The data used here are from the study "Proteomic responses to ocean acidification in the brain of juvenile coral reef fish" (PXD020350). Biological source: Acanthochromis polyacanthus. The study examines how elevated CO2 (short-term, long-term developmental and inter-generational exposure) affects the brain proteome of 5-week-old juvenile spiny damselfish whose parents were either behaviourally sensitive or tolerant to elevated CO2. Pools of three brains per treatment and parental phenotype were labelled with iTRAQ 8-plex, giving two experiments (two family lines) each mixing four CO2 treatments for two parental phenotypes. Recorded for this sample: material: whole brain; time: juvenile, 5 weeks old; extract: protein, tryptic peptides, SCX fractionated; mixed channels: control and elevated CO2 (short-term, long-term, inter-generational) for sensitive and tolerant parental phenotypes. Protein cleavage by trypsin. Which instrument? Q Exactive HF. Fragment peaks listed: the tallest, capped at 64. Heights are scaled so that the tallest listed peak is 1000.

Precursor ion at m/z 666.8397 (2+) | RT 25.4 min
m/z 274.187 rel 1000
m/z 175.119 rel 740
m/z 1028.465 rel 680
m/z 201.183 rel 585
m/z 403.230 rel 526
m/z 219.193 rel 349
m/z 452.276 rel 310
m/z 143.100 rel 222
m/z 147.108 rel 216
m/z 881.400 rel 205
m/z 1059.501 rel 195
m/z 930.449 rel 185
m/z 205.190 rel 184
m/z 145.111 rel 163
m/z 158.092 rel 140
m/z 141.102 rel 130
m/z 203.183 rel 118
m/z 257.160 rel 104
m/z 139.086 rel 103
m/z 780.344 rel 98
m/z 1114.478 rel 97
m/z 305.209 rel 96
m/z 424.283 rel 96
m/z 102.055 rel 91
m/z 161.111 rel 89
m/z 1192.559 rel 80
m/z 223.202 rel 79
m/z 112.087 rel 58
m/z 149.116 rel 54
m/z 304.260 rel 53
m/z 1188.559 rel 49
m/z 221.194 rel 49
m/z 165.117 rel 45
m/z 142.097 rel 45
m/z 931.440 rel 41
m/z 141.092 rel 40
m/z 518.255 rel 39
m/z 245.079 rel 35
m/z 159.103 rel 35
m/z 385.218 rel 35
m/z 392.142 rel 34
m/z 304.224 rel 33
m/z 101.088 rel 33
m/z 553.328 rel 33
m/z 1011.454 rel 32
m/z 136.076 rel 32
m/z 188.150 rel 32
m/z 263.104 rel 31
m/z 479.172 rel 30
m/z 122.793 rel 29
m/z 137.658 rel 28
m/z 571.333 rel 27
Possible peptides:
1. [iTRAQ8plex]-FTDFDEVR | 99%
Mods: an iTRAQ 8-plex tag on the N-terminus
Molecular formula: C53[13C]7H89N14[15N]O19
Theoretical neutral mass: 1331.6664 Da
Matched intensity: 50%
Cleavages seen: 6 of 7
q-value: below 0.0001
Precursor neutral mass: 1331.665 Da
Stretches of unproven order: D3-F4
Fragment assignments:
m/z 274.187 rel 1000 annotation y2
m/z 175.119 rel 740 annotation y1
m/z 1028.465 rel 680 annotation unassigned
m/z 201.183 rel 585 annotation unassigned
m/z 403.230 rel 526 annotation y3
m/z 219.193 rel 349 annotation unassigned
m/z 452.276 rel 310 annotation b1
m/z 143.100 rel 222 annotation unassigned
m/z 147.108 rel 216 annotation unassigned
m/z 881.400 rel 205 annotation y7
m/z 1059.501 rel 195 annotation b6
m/z 930.449 rel 185 annotation b5
m/z 205.190 rel 184 annotation unassigned
m/z 145.111 rel 163 annotation unassigned
m/z 158.092 rel 140 annotation y1-NH3
m/z 141.102 rel 130 annotation unassigned
m/z 203.183 rel 118 annotation unassigned
m/z 257.160 rel 104 annotation y2-NH3
m/z 139.086 rel 103 annotation unassigned
m/z 780.344 rel 98 annotation y6
m/z 1114.478 rel 97 annotation unassigned
m/z 305.209 rel 96 annotation unassigned
m/z 424.283 rel 96 annotation a1
m/z 102.055 rel 91 annotation immonium E
m/z 161.111 rel 89 annotation unassigned
m/z 1192.559 rel 80 annotation unassigned
m/z 223.202 rel 79 annotation unassigned
m/z 112.087 rel 58 annotation immonium R-NH3
m/z 149.116 rel 54 annotation unassigned
m/z 304.260 rel 53 annotation unassigned
m/z 1188.559 rel 49 annotation unassigned
m/z 221.194 rel 49 annotation unassigned
m/z 165.117 rel 45 annotation unassigned
m/z 142.097 rel 45 annotation unassigned
m/z 931.440 rel 41 annotation unassigned
m/z 141.092 rel 40 annotation unassigned
m/z 518.255 rel 39 annotation y4
m/z 245.079 rel 35 annotation DE internal
m/z 159.103 rel 35 annotation unassigned
m/z 385.218 rel 35 annotation y3-H2O
m/z 392.142 rel 34 annotation FDE internal
m/z 304.224 rel 33 annotation unassigned
m/z 101.088 rel 33 annotation unassigned
m/z 553.328 rel 33 annotation b2
m/z 1011.454 rel 32 annotation unassigned
m/z 136.076 rel 32 annotation unassigned
m/z 188.150 rel 32 annotation unassigned
m/z 263.104 rel 31 annotation DF internal
m/z 479.172 rel 30 annotation unassigned
m/z 122.793 rel 29 annotation unassigned
m/z 137.658 rel 28 annotation unassigned
m/z 571.333 rel 27 annotation unassigned